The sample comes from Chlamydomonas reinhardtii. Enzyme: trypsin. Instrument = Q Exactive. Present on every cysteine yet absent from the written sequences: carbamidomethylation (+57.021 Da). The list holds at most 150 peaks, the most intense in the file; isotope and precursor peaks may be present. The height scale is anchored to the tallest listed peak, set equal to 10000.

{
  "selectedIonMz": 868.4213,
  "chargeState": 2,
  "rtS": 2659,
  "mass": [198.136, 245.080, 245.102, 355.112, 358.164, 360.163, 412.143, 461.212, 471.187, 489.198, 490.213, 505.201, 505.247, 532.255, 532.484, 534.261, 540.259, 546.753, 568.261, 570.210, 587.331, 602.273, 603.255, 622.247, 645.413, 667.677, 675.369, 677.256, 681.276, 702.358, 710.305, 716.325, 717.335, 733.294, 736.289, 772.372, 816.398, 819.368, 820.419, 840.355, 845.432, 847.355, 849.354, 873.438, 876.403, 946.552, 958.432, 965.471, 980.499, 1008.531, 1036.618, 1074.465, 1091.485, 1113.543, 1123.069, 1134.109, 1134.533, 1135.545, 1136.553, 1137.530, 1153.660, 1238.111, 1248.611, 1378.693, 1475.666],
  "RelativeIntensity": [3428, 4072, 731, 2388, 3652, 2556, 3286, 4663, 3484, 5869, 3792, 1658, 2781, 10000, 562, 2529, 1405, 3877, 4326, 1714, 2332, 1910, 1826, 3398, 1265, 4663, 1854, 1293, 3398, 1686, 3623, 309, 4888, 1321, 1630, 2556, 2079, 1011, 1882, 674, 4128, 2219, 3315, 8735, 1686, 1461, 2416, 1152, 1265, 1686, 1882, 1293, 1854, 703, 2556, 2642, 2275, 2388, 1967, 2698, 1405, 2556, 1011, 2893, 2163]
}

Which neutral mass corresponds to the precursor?
Using (m/z − 1.00728) × 2, the mass is 1734.828 Da.

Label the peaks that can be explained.
b3 at 360.163 | b4-H2O at 471.187 | b4 at 489.198 | y4 at 532.255 | b5 at 602.273 | y6 at 702.358 | b6 at 716.325 | y7 at 816.398 | y8 at 873.438 | b10-NH3 at 1074.465 | b10 at 1091.485 | y10 at 1134.533 | y10 isotope at 1135.545 | y10 2nd isotope at 1136.553

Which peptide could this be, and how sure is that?
IMDEINFGNGLPEMR
Certainty: high, 90%

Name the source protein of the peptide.
Methyltransferase (CHLRE_12g500500v5, A0A2K3D3B1), residues 270 to 284.

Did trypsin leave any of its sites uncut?
None were missed.